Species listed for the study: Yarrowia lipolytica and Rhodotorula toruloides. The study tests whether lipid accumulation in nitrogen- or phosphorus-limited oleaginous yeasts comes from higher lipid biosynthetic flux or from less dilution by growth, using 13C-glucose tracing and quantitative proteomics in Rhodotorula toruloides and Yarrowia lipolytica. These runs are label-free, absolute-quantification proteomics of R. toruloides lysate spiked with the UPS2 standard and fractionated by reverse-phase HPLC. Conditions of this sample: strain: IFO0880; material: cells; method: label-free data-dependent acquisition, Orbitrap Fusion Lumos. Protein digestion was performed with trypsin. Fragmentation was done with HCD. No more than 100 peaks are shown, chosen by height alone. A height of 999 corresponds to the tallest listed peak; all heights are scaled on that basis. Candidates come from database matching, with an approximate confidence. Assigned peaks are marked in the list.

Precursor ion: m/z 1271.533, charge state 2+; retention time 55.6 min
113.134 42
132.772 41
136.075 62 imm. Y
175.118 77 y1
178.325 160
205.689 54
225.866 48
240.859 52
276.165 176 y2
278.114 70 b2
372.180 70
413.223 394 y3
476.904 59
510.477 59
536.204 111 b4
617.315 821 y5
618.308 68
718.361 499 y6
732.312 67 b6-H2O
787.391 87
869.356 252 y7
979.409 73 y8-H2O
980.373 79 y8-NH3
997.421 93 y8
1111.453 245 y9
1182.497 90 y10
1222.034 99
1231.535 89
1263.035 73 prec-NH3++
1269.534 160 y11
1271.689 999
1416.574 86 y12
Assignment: YNEELTQTFM(ox)SANQC(triox)TGFHTR
Confidence: 0.90
PTMs: oxidation on M10 and trioxidation on C15 | Chemical formula: C105H156N30O40S2 | Calculated monoisotopic mass: 2541.0537 Da | Share of listed intensity explained: 64% | Observed mass: 2541.051 Da